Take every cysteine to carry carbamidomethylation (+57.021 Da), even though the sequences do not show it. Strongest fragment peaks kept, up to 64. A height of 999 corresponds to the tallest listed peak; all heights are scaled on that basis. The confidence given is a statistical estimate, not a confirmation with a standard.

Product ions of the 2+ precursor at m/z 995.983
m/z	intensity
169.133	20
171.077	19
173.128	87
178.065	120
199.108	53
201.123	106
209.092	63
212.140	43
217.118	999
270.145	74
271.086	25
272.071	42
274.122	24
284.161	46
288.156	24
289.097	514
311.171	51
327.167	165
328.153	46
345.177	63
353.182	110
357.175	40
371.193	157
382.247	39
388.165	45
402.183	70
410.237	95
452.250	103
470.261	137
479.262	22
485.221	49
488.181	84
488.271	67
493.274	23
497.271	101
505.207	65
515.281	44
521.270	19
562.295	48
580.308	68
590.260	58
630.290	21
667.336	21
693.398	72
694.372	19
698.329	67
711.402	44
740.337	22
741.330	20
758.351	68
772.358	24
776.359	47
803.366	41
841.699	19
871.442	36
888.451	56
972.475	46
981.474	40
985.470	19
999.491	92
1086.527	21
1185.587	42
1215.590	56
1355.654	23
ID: SISTVCQPVGGVSTICQPT, probability 99%
Modified residues: only the fixed ones | Formula: C82H139N23O30S2 | Neutral mass: 1989.951 Da | Cleavage: one end was not made by the enzyme | Residues whose order the peaks leave open: S1-I2, T4-V5, C6-Q7, P8-V9, S13-I15, P18-T19
Fragment assignments: y2 (217.118), int. CQ (289.097), y3-H2O (327.167), b4-H2O (371.193), b5-H2O (470.261), b2 (201.123), int. PVGGVS (497.271), int. PVGGV (410.237), a2 (173.128), y4-NH3 (488.181), b3-H2O (270.145), int. ICQ (402.183), b7-H2O (758.351), b5 (488.271), y4 (505.207), y3 (345.177), y12 (1215.590), y2-H2O (199.108), int. PVGG (311.171), int. VCQP (485.221), b7 (776.359), y3-NH3 (328.153), b9 (972.475), int. VCQ (388.165), b12 (1185.587), b3 (288.156), int. IC (274.122), b14-H2O (1355.654), b6-H2O (630.290), b11 (1086.527)

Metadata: Experimental condition: organism: soil microbial community; material: topsoil (0-10 cm, composite); extract: SDS boiling extraction, in-gel tryptic digest. Proteolysis was carried out with trypsin. Note that the data were acquired on Q Exactive with HCD fragmentation.